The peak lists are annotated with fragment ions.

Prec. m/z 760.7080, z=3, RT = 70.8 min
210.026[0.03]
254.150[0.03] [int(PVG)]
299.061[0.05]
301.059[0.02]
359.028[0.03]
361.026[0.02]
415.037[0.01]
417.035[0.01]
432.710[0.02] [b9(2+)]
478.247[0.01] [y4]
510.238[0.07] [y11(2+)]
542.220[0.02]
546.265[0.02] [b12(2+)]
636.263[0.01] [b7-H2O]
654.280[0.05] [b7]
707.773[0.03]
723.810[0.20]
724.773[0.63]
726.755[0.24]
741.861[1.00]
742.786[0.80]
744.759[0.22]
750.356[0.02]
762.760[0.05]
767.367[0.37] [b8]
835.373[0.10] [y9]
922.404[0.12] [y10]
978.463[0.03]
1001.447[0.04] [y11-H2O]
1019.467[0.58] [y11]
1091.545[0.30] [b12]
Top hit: GHGDSSLLPVGAVAPSGGGADETTK (0.90)
PTMs: none
Molecular formula: C95H154N28O37
Mass error: -0.3 ppm
Matched intensity: 33%
Bond coverage: 8 of 24
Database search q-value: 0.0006
Source protein: AB hydrolase-1 domain-containing protein (CHLRE_12g532200v5, A0A2K3D4X5)
Taxon: Chlamydomonas reinhardtii
Observed mass: 2279.102 Da
Order not shown by the fragments: G1-L7, V10-A12, V13-A14, G17-D21, E22-K25

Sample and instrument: The sample was prepared from Chlamydomonas reinhardtii. Conditions of this sample: material: isolated lipid droplets; treatment: nitrogen starvation; genotype: abhd1-2 knockout. Enzymatic digestion was performed using trypsin. For these measurements the instrument was Q Exactive HF.